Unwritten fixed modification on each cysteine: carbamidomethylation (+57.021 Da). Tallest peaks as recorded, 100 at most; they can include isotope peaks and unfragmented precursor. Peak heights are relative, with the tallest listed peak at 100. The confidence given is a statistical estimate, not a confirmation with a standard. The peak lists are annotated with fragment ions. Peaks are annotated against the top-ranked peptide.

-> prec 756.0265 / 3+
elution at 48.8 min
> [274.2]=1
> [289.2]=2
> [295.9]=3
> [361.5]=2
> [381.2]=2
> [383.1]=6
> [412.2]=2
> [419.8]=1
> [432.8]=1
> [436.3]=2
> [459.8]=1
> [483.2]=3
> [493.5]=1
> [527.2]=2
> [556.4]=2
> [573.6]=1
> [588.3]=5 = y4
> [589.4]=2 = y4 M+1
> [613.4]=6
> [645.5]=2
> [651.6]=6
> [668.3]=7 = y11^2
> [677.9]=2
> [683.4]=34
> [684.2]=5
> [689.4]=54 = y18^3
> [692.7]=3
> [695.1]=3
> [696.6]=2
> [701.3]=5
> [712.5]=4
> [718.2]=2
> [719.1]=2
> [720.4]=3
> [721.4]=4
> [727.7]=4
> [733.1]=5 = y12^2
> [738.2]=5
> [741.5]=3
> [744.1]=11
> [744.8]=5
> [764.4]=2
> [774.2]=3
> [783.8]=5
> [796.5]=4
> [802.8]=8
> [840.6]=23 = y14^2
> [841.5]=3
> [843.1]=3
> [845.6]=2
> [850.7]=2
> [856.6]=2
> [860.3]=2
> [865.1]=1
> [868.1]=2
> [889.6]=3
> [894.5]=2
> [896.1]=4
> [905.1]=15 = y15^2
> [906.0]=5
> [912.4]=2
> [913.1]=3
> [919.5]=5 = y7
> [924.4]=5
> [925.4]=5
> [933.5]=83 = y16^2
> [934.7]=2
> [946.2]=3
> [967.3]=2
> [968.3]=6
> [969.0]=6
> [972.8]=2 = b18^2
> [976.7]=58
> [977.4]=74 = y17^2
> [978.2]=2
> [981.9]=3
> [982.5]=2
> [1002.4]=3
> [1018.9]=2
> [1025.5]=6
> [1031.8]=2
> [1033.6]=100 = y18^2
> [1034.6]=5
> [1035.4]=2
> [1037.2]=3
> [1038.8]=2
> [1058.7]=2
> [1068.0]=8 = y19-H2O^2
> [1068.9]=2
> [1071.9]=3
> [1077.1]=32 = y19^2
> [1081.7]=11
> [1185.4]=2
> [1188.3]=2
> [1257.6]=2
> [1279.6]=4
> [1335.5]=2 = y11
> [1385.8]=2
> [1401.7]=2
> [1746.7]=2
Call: ISLSGENTESEAEAFIEHFR, 99%
Elemental formula: C98H148N26O36
Precursor error: +1.2 ppm
Explained intensity: 55%
Cleavages seen: 11 of 19
Protein match: Cysteine desulfurase (C8U37_101144, A0A2T5IR65)
Organism: Trichococcus patagoniensis
Observed mass: 2265.058 Da
Residues the ladder does not order: N7-T8, S10-E13, A14-I16, E17-H18, F19-R20

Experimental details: The material is from Trichococcus patagoniensis. Conditions of this sample: strain: DSM 18806T; material: cells; treatment: growth at 30 °C; extract: French press lysate, in-gel tryptic digest; fraction: gel slice c. The digestion used trypsin. Which instrument and fragmentation? LTQ Orbitrap and CID. Fragment masses are of low resolution, good to about 0.5 m/z.